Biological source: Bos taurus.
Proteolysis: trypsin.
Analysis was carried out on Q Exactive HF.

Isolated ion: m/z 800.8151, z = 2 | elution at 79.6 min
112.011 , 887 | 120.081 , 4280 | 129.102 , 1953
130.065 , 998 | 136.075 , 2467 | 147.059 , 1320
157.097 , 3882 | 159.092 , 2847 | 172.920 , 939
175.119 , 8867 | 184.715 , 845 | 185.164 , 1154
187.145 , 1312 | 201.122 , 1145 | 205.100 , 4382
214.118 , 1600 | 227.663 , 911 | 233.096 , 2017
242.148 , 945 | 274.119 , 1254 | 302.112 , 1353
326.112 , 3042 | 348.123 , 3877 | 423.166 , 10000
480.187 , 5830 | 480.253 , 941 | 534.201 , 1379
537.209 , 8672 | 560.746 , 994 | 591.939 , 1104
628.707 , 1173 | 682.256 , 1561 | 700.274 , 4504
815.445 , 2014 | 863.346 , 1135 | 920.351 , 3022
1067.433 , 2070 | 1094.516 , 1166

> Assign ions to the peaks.
y1 +R at 175.119; y2 +C(+47.98) at 326.112; y3 +P at 423.166; y4 +G at 480.187; y5 +G at 537.209; y6 +Y at 700.274; y7 +Y at 863.346; y8 +G at 920.351; y9 +F at 1067.433; b2 +TM at 233.096; b3 +D at 348.123; b4 +W at 534.201; a2 at 205.100; internal DW-CO at 274.119; internal DW at 302.112; immonium F at 120.081; immonium Y at 136.075; immonium W at 159.092

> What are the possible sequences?
1. TMDWFGYYGGPC(+47.98)R (fairly confident, 90%)

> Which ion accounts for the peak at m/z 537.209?
That peak, m/z 537.209, is y5: the last 5 residues (GGPCR), charge 1+.

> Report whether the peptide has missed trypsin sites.
Missed cleavages: none.

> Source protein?
4-hydroxy-2-oxoglutarate aldolase, mitochondrial (HOGA1, Q0P5I5), residues 291 to 303.

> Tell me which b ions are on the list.
b2, b3 and b4.